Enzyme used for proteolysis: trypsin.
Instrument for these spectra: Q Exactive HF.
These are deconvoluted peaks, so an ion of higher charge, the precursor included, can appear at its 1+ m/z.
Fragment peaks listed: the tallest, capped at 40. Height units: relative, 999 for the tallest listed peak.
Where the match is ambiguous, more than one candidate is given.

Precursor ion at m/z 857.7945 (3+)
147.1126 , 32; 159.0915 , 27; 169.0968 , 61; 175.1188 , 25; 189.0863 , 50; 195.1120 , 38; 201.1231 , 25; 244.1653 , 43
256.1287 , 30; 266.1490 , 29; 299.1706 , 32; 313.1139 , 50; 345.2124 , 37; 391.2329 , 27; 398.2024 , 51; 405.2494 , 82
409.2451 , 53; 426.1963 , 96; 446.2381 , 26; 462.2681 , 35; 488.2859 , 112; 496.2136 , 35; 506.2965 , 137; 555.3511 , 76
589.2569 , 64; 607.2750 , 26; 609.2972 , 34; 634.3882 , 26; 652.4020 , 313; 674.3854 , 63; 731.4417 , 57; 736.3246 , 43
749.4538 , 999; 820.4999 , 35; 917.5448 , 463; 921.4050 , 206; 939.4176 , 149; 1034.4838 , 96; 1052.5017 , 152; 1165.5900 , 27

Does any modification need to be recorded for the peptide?
No, none.

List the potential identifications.
EGSGLYFNAIISTSTIPAPPPITPK
Reliability: 99%

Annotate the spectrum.
147.1126 [y1]; 169.0968 [int(PA)]; 189.0863 [int(ST)]; 195.1120 [int(PP)]; 201.1231 [int(IS)]; 244.1653 [y2]; 266.1490 [int(PAP)]; 299.1706 [int(NAI)]; 313.1139 [b4-H2O]; 345.2124 [y3]; 405.2494 [int(PPPI)]; 409.2451 [int(PPIT)]; 426.1963 [b5-H2O]; 446.2381 [int(FNAI)]; 506.2965 [int(PPPIT)]; 555.3511 [y5]; 589.2569 [b6-H2O]; 607.2750 [b6]; 634.3882 [y6-H2O]; 652.4020 [y6]; 731.4417 [y7-H2O]; 736.3246 [b7-H2O]; 749.4538 [y7]; 820.4999 [y8]; 917.5448 [y9]; 921.4050 [b9-H2O]; 939.4176 [b9]; 1034.4838 [b10-H2O]; 1052.5017 [b10]; 1165.5900 [b11]

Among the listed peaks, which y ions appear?
y1, y2, y3, y5, y6, y7, y8 and y9.